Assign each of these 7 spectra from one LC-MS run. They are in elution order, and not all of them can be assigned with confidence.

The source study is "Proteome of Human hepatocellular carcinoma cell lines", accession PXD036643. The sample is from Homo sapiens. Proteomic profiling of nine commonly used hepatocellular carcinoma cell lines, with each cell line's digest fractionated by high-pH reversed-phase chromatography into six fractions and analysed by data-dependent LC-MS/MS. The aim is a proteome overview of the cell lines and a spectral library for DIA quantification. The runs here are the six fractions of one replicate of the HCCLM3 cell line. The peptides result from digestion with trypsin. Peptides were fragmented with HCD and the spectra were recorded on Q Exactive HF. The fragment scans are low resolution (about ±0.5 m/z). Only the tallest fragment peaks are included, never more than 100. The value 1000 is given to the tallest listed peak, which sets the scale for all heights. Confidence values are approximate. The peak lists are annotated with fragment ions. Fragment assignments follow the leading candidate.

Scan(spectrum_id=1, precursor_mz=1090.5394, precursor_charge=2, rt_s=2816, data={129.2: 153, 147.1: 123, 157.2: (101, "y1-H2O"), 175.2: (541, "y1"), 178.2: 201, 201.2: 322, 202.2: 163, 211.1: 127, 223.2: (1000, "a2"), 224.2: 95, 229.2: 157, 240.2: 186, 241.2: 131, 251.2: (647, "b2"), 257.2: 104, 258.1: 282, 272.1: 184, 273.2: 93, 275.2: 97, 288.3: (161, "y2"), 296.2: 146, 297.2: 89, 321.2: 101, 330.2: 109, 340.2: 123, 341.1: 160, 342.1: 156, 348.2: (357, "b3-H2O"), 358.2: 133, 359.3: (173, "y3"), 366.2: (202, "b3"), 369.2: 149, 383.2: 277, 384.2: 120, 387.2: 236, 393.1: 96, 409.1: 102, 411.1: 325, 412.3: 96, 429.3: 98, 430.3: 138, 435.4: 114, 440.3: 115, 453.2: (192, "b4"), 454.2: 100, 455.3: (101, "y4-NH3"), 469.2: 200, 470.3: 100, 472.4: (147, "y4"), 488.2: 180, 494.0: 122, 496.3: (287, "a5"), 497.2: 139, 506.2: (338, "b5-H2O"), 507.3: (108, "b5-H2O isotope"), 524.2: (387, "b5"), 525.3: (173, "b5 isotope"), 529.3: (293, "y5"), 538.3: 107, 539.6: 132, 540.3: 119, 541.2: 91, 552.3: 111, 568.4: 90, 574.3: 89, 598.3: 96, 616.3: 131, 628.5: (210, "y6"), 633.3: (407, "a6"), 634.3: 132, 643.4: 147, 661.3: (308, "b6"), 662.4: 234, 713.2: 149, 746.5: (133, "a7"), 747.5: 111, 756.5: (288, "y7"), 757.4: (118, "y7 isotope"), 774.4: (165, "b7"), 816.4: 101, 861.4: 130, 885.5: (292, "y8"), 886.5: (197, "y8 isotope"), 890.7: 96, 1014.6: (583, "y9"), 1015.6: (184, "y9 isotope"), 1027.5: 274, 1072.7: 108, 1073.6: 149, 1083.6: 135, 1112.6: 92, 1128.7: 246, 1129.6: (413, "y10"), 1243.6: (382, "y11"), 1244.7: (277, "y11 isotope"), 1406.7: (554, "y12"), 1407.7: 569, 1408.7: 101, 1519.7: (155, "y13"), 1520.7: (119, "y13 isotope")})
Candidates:
1) HIDSAHLYNN(deam)EEQVGLAIR (prob. 0.70)
2) HIDSAHLYNNEEQ(deam)VGLAIR (prob. 0.20)
3) HIDSAHLYN(deam)NEEQVGLAIR (prob. 0.05)

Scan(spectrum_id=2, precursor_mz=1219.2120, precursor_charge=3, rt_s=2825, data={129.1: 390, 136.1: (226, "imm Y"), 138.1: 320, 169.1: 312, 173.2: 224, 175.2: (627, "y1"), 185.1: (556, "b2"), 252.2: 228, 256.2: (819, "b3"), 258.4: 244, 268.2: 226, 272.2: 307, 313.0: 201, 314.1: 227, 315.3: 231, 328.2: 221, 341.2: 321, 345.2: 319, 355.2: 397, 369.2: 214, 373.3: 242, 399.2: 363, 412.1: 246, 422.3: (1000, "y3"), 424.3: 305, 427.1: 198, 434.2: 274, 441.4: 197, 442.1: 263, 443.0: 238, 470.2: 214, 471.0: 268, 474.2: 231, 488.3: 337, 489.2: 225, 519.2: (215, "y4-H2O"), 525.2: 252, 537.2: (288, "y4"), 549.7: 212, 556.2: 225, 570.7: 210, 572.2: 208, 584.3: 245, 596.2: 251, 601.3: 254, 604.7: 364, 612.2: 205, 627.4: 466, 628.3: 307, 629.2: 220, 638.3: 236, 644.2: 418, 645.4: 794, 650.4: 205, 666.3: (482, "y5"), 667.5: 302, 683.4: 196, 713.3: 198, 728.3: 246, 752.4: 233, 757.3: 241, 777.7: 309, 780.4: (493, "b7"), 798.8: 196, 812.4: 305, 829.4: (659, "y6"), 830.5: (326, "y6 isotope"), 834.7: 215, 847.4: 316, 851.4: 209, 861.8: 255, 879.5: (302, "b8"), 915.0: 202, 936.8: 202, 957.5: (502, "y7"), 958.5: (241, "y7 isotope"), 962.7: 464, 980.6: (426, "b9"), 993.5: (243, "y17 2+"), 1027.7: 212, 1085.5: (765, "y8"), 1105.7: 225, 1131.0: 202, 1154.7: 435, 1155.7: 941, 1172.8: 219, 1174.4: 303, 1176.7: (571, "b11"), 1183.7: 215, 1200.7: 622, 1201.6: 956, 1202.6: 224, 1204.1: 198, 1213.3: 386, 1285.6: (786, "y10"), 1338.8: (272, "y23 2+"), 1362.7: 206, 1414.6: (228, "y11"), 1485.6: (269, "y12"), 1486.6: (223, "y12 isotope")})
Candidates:
1) AIALC(cam)HNVTPVYESN(deam)GVTDQAEAEKQYEDSC(cam)R (prob. 0.90)

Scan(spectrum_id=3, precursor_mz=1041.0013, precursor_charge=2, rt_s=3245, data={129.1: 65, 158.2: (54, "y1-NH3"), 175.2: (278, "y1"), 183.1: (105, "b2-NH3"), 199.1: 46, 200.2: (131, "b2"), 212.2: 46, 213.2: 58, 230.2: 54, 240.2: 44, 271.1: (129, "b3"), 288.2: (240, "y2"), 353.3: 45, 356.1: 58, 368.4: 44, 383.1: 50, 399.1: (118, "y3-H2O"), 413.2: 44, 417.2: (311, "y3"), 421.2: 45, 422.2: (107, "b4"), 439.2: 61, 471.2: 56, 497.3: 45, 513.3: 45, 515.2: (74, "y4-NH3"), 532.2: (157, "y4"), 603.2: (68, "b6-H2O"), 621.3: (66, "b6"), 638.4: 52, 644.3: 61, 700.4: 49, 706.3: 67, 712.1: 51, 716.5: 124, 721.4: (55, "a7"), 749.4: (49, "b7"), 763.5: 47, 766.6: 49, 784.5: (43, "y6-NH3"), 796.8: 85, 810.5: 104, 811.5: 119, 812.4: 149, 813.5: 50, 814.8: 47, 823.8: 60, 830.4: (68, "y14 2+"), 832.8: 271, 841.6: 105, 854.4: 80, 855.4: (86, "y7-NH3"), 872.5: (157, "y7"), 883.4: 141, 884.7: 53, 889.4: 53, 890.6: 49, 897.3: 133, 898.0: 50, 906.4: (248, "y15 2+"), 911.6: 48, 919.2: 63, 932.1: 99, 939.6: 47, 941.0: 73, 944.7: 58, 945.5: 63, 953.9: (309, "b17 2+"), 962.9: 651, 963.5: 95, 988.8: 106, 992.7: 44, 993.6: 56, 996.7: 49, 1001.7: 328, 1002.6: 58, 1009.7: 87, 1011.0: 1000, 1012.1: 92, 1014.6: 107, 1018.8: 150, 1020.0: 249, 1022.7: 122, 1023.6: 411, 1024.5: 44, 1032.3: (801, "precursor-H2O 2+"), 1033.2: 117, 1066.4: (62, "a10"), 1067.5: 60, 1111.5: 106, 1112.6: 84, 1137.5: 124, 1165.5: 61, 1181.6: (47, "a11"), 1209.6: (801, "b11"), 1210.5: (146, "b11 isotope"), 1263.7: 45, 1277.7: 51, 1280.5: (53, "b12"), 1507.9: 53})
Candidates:
1) AQAEAQQPTFDALRDELR, carrying a sodium ion in place of a proton (+21.982 Da) at an undetermined site (prob. 0.90)

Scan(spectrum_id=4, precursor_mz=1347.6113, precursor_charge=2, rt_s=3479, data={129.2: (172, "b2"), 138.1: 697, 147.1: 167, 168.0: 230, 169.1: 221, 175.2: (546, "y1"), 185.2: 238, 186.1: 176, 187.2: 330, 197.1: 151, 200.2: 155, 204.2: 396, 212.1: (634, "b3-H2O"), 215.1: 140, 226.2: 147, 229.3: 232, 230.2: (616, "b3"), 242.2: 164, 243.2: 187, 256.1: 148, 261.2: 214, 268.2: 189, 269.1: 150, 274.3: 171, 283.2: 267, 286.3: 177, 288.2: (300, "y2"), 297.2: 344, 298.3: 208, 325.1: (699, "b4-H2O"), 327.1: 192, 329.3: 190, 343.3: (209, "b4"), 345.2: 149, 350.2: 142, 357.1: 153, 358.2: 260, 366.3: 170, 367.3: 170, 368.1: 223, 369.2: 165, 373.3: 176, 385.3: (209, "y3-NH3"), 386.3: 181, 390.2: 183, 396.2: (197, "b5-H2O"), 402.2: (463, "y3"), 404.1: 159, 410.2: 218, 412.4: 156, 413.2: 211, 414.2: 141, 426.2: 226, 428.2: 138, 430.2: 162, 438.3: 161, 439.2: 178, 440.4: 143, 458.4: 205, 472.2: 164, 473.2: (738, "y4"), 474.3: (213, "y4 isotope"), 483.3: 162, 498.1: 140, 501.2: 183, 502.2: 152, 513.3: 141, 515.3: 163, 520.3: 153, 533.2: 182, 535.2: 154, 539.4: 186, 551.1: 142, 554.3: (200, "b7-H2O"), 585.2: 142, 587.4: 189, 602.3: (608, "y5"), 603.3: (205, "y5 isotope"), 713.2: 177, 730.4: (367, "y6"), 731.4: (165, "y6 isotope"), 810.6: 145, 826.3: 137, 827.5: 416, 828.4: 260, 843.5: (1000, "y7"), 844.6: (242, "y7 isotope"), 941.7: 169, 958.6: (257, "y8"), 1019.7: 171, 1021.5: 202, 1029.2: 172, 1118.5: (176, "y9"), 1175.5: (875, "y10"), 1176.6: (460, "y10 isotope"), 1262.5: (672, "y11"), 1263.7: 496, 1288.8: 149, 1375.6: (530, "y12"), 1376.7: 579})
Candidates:
1) GATLAGTDLENC(cam)DLSGC(cam)DLQEANLR selected as M+1 (prob. 0.98)

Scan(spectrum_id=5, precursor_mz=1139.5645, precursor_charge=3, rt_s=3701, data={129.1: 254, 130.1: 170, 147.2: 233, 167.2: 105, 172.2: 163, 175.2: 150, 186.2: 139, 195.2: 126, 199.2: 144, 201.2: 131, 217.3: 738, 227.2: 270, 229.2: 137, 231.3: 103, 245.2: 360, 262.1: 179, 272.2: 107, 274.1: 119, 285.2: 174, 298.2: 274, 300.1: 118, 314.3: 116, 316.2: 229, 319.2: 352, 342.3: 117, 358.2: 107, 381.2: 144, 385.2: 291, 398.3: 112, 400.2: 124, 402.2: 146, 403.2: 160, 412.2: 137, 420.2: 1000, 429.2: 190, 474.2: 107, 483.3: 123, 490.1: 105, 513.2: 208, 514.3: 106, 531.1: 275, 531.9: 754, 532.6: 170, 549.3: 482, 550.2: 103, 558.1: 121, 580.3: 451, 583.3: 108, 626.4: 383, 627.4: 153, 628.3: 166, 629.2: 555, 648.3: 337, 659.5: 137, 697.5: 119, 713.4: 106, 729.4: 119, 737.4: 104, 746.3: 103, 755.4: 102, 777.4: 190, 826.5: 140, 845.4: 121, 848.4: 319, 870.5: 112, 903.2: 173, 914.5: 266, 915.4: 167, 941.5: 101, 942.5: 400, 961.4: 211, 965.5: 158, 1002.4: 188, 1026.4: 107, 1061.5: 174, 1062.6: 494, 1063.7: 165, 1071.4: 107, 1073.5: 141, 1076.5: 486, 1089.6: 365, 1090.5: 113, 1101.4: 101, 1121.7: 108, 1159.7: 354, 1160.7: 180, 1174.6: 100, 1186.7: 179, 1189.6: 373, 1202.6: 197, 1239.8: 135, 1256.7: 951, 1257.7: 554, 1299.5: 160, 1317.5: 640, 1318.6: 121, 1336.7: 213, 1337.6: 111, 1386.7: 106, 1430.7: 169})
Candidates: unassigned

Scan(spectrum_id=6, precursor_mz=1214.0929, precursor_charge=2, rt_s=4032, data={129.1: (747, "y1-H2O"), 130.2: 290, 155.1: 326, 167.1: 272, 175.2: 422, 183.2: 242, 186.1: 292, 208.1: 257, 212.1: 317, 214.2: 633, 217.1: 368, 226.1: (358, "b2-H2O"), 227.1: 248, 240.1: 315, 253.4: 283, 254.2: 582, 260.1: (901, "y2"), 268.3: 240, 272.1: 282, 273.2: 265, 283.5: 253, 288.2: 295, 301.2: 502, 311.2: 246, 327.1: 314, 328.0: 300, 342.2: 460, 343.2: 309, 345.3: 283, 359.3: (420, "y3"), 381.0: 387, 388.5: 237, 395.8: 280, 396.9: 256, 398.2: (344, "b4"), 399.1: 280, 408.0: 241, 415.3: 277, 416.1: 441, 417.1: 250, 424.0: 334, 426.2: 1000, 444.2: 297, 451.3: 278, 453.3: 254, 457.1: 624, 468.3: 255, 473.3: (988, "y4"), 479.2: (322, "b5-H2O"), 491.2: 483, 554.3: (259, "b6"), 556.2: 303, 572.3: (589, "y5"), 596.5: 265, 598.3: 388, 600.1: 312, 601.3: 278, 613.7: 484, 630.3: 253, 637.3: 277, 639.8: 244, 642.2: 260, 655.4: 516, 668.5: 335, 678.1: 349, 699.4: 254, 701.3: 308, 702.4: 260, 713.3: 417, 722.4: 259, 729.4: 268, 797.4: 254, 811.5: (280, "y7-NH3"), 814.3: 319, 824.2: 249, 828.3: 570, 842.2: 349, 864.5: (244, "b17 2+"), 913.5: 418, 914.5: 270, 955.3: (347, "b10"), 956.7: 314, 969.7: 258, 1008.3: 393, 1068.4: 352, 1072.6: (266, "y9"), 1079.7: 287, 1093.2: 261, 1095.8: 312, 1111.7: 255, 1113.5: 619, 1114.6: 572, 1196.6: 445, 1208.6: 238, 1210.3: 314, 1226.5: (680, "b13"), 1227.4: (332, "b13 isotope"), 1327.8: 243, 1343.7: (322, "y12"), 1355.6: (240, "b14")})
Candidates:
1) KN(deam)PGVGNGDDEAAELMQQVNVLK (prob. 0.65)
2) KNPGVGN(deam)GDDEAAELMQQVNVLK (prob. 0.30)

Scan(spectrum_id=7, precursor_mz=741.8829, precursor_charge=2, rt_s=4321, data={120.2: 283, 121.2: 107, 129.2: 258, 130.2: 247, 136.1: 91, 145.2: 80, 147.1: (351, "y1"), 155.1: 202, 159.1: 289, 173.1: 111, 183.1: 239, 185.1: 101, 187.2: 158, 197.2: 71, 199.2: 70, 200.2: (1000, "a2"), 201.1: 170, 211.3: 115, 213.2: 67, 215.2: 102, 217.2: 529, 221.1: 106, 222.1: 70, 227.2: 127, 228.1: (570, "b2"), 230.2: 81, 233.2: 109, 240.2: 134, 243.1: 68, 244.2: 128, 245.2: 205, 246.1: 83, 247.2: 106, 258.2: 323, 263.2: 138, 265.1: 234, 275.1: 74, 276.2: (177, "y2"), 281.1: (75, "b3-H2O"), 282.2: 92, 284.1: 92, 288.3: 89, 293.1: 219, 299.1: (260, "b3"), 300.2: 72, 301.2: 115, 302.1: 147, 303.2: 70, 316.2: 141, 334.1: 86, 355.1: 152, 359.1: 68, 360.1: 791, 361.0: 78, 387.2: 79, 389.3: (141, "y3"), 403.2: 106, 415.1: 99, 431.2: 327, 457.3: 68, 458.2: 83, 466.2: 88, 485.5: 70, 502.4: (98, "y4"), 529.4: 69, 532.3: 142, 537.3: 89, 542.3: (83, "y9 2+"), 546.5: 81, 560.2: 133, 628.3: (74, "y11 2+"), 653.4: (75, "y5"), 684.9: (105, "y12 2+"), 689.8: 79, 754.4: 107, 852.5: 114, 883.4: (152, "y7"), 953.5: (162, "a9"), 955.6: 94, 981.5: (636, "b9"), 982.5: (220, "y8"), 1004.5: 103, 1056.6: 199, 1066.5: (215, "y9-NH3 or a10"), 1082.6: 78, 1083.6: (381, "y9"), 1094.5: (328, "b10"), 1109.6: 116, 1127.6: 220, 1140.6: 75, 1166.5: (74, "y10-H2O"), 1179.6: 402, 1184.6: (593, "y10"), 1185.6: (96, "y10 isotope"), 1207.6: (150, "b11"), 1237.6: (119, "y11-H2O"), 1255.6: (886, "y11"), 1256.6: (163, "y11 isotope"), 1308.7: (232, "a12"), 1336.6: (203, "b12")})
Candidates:
1) NLATTVTEEILEK with a sodium ion in place of a proton (+21.982 Da) (unlocalised) (prob. 0.90)